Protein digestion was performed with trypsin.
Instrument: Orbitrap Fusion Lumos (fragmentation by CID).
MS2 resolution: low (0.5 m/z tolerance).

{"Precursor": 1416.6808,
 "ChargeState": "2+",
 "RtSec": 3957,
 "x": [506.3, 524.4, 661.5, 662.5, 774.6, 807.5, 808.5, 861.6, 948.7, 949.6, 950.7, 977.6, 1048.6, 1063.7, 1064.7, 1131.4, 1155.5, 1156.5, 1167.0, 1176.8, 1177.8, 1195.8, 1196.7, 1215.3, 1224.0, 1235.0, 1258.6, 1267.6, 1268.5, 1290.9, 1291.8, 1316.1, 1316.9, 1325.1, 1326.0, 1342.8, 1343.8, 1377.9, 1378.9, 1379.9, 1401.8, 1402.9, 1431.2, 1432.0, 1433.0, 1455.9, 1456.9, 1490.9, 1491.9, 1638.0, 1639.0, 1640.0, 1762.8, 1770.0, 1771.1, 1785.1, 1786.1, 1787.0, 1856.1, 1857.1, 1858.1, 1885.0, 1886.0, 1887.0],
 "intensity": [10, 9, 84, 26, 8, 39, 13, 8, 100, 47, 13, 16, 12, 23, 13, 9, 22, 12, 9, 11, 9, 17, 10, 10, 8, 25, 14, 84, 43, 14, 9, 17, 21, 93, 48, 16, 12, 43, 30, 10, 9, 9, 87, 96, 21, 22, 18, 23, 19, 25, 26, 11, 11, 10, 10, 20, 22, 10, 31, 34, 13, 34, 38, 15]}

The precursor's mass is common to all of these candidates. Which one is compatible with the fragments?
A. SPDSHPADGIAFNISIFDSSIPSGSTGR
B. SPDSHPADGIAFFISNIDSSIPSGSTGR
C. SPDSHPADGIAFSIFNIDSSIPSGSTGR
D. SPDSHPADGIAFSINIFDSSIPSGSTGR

B, that is, SPDSHPADGIAFFISNIDSSIPSGSTGR.

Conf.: 90%
Peak assignments:
* 661.5 = y7+
* 774.6 = y8+
* 861.6 = y9+
* 948.7 = y10+
* 1063.7 = y11+
* 1176.8 = y12+
* 1290.9 = y13+
* 1377.9 = y14+
* 1490.9 = y15+
* 1638.0 = y16+
* 1785.1 = y17+
* 1856.1 = y18+
* 1155.5 = y23++
* 1224.0 = y24++
* 1267.6 = y25++
* 1325.1 = y26++
* 524.4 = b5+
* 807.5 = b8+
* 977.6 = b10+
* 1048.6 = b11+
* 1195.8 = b12+
* 1342.8 = b13+
* 1455.9 = b14+
* 1770.0 = b17+
* 1885.0 = b18+
* 506.3 = b5-H2O+
* 662.5 = y7+ isotope
* 808.5 = b8+ isotope
* 949.6 = y10+ isotope
* 1064.7 = y11+ isotope
* 1196.7 = b12+ isotope
* 1291.8 = y13+ isotope
* 1343.8 = b13+ isotope
* 1378.9 = y14+ isotope
* 1456.9 = b14+ isotope
* 1491.9 = y15+ isotope
* 1639.0 = y16+ isotope
* 1771.1 = b17+ isotope
* 1786.1 = y17+ isotope
* 1857.1 = y18+ isotope
* 1886.0 = b18+ isotope